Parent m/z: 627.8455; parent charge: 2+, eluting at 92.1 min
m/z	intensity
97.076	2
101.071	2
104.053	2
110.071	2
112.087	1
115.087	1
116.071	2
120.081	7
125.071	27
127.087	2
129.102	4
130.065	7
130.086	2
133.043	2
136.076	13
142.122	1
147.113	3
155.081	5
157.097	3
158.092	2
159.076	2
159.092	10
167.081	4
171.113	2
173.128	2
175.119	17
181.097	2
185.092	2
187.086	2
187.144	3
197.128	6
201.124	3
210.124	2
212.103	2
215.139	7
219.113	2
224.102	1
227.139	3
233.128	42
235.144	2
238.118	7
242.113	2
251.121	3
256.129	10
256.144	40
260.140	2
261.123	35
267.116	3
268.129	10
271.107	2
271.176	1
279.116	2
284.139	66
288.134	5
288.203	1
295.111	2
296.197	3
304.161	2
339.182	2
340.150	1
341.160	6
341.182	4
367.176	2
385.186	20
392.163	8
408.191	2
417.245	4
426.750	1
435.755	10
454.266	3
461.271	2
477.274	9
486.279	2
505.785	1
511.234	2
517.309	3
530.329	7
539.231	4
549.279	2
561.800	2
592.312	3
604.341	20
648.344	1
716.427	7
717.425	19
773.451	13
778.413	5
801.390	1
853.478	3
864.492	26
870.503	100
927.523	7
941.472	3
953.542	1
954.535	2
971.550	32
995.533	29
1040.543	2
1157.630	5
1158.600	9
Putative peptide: ITVYSVMGGSLK
Assignment confidence: 90%
PTMs: none; Backbone bonds with an ion: 6 of 11; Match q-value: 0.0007; Neutral mass: 1253.676 Da
Labelled peaks:
136.08	immonium Y
477.27	b4
215.14	b2
197.13	b2-H2O
778.41	y8
129.10	y1-H2O
941.47	y9
187.14	a2
147.11	y1
592.31	y6
296.20	b3-H2O
461.27	y5
104.05	immonium M
130.09	y1-NH3
1040.54	y10

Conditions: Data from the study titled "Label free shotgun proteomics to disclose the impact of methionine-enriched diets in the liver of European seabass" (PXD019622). The sample was prepared from Dicentrarchus labrax. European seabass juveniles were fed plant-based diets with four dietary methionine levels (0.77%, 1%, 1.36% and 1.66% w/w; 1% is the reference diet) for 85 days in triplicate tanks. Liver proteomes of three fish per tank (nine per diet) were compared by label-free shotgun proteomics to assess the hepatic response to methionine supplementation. Sample conditions: material: liver; time: 85 days of feeding. enzyme=trypsin. Which instrument? Q Exactive.